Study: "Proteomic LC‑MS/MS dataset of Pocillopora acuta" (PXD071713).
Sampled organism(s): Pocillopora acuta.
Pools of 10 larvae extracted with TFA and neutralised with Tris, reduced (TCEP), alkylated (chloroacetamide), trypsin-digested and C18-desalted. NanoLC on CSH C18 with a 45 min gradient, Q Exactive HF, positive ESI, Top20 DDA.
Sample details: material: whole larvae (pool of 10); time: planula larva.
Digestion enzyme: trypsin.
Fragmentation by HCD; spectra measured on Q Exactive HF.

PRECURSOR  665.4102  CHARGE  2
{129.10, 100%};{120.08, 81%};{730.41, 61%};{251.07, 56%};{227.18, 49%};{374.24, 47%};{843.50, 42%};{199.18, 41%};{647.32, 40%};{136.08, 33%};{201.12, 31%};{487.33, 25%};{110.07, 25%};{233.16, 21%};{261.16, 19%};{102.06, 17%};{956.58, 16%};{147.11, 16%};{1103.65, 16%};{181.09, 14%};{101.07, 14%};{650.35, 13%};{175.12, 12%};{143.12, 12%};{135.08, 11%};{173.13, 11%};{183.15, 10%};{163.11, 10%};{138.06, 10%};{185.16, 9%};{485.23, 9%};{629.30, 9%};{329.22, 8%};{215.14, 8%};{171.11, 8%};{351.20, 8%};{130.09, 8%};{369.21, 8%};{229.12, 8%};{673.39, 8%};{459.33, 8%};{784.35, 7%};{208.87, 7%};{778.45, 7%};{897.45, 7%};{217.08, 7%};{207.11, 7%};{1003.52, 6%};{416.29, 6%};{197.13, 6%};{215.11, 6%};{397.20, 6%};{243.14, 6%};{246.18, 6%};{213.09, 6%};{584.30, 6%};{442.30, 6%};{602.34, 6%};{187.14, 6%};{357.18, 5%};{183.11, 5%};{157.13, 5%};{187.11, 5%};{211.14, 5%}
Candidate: LLFLLGADAGLVK
Estimated probability: 0.99
Formula: C64H108N14O16; Calculated monoisotopic mass: 1328.8068 Da; Precursor error: -0.7 ppm; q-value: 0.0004; Order not shown by the fragments: G10-L11
Fragment annotation: 120.08 is F immonium; 129.10 is y_1-H2O; 130.09 is y_1-NH3; 147.11 is y_1; 199.18 is a_2; 227.18 is b_2; 246.18 is y_2; 357.18 is int. LGAD; 374.24 is b_3; 416.29 is y_4; 459.33 is a_4; 487.33 is b_4; 602.34 is y_6; 673.39 is y_7; 730.41 is y_8; 843.50 is b_8; 956.58 is y_10; 1103.65 is y_11